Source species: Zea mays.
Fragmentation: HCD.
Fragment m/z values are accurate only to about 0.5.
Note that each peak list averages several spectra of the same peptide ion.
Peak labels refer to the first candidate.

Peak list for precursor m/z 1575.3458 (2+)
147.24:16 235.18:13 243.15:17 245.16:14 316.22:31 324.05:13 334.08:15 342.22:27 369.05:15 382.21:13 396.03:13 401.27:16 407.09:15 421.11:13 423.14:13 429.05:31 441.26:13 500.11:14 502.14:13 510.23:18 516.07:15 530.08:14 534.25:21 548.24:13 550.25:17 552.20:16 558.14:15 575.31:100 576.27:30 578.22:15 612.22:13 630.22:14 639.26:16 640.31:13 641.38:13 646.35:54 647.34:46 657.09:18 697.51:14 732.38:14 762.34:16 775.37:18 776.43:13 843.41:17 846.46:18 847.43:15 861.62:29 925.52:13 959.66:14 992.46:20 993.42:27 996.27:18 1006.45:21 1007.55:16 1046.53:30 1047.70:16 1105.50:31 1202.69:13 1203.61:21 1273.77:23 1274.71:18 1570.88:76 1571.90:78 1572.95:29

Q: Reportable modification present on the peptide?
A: No, nothing to report.

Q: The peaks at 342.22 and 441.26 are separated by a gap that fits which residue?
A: A residue mass of 99.07, that of valine (V), matches the observed gap of 99.04.

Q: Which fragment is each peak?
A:
* 147.24 = y1
* 243.15 = b2
* 342.22 = b3
* 441.26 = b4
* 510.23 = b5-H2O
* 575.31 = y5
* 576.27 = y5 isotope
* 646.35 = y6
* 732.38 = b7
* 775.37 = y7
* 843.41 = b8-H2O
* 846.46 = y8
* 959.66 = y9
* 992.46 = b9
* 1046.53 = y10
* 1047.70 = y10 isotope
* 1105.50 = b10
* 1202.69 = y12
* 1273.77 = y13
* 1274.71 = y13 isotope
* 1570.88 = y16
* 1571.90 = y16 isotope

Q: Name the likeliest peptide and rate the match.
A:
#1 ELVVSFGEMLIDFVPTVAGVSLAEAPAFLK (very high, 99%)

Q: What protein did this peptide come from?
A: Fructokinase-1 (FRK1, Q6XZ79), residues 6 to 35.

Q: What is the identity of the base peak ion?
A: It is y5 at m/z 575.31: the last 5 residues (PAFLK), charge 1+.

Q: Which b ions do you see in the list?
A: b2, b3, b4, b7, b9 and b10.

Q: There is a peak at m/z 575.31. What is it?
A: The peak at m/z 575.31 is y5: the last 5 residues (PAFLK), charge 1+.